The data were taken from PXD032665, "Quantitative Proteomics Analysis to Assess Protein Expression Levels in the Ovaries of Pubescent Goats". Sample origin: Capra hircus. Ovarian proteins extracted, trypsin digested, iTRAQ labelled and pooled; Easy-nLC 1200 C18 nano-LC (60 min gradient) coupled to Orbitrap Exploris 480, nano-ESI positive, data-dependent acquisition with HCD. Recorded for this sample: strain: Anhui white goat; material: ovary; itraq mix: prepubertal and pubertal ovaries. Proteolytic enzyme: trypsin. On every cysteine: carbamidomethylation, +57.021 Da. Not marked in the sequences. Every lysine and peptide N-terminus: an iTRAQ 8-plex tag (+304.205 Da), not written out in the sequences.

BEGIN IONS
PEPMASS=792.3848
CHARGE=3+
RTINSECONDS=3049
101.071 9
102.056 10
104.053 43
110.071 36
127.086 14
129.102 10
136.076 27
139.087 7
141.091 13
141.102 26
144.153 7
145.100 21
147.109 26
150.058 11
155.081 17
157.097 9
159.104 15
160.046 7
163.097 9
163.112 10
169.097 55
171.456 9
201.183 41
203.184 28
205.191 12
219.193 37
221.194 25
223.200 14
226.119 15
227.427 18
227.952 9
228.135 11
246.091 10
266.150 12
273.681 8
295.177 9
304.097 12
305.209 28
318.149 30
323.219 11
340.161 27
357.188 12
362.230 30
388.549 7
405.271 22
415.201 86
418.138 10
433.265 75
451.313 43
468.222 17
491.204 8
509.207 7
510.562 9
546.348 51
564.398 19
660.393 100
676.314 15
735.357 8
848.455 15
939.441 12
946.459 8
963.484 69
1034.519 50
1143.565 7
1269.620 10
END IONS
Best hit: GAINMGDAFSPAPAGNQGPPAM
Match confidence: high
Close rivals: none found
Mods: only the fixed ones
Theoretical neutral mass: 2374.1353 Da
Error: -1.1 ppm
Bonds covered: 11 of 21
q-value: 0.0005
Organism: Capra hircus
Residues whose order the peaks leave open: M5-G6, F9-A12, P13-G18, P20-A21
Assigned peaks: y1 at 150.058, y3 at 318.149, y4 at 415.201, y10 at 939.441, b1 at 362.230, b2 at 433.265, b3 at 546.348, b4 at 660.393, b6 at 848.455, b7 at 963.484, b8 at 1034.519, b7-NH3 at 946.459, a2 at 405.271, int GP-CO at 127.086, int PA-CO at 141.102, int GP at 155.081, int PA at 169.097, int PAG at 226.119, int IN at 228.135, int NM at 246.091, int PAP at 266.150, int PAGN at 340.161, int NMGD at 418.138, immonium Q at 101.071, immonium M at 104.053, whole tag at 305.209